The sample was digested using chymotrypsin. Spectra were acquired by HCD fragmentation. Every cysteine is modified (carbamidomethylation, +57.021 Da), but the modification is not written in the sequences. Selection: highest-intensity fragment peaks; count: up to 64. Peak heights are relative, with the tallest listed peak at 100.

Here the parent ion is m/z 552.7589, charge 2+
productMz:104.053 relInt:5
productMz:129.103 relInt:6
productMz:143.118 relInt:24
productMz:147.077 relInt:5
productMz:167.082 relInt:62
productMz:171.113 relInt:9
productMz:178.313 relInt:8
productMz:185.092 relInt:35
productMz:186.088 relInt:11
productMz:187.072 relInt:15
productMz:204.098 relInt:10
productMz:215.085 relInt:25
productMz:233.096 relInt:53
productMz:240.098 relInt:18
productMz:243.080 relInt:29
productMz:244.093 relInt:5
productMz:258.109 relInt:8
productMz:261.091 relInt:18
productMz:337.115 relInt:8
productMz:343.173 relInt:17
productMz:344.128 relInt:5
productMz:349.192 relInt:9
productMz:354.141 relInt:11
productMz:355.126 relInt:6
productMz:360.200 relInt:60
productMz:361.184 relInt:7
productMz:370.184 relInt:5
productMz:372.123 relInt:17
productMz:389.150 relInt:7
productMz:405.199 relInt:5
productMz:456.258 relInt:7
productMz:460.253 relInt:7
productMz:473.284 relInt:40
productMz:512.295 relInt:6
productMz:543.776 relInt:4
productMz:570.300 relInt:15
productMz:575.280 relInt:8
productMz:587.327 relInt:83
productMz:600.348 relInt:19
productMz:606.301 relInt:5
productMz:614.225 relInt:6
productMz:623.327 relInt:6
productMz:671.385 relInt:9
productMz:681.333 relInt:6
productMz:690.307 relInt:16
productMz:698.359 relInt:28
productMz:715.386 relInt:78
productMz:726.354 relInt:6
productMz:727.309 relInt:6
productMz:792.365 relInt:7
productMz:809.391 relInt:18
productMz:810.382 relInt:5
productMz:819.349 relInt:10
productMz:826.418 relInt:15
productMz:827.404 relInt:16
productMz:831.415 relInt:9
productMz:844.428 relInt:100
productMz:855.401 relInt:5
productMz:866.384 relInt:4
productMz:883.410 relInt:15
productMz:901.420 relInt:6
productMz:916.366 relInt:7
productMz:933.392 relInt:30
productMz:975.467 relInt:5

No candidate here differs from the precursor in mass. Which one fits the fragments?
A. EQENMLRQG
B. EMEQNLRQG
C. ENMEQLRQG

Answer: B

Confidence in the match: 0.99
Peak assignments: imm(M) at 104.05 | y2-H2O+ at 186.09 | y2-NH3+ at 187.07 | y2+ at 204.10 | a2+ at 233.10 | internal EQ-H2O at 240.10 | b2-H2O+ at 243.08 | internal EQ at 258.11 | b2+ at 261.09 | y3-NH3+ at 343.17 | y3+ at 360.20 | b3-H2O+ at 372.12 | internal MEQ at 389.15 | y4-NH3+ at 456.26 | y4+ at 473.28 | internal QNLR at 512.30 | y5-NH3+ at 570.30 | y5+ at 587.33 | b5-H2O+ at 614.23 | y6-NH3+ at 698.36 | y6+ at 715.39 | b6-H2O+ at 727.31 | y7-H2O+ at 826.42 | y7-NH3+ at 827.40 | y7+ at 844.43 | b7-H2O+ at 883.41 | b7+ at 901.42 | y8+ at 975.47